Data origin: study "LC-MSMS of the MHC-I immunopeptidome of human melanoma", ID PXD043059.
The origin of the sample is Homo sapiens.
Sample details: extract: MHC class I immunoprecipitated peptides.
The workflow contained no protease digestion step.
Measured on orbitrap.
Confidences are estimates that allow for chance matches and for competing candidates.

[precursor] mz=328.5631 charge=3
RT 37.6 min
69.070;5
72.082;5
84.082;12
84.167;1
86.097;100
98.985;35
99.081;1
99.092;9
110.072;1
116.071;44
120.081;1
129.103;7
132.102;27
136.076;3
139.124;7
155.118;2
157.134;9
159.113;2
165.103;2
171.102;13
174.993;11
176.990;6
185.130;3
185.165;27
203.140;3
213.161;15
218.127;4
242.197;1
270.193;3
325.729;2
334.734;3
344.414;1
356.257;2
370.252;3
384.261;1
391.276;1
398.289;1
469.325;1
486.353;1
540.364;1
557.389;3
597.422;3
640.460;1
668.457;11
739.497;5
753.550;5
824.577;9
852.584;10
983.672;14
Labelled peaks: 84.082 (immonium K-NH3), 86.097 (immonium L/I), 132.102 (y1), 185.130 (y2-H2O), 203.140 (y2), 242.197 (a2), 270.193 (b2), 325.729 (b6-H2O++), 334.734 (b6++), 384.261 (int(AKAI)), 391.276 (b7++), 398.289 (b3), 469.325 (b4), 597.422 (b5), 640.460 (a6), 668.457 (b6), 852.584 (b8), 983.672 (precursor)
Putative peptide: RIKAKAIAI (confidence 0.98)
Elemental formula: C45H86N14O10
Precursor mass error: +2.4 ppm
Share of listed intensity explained: 45%
Backbone bonds with an ion: 7 of 8
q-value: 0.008
Organism: Homo sapiens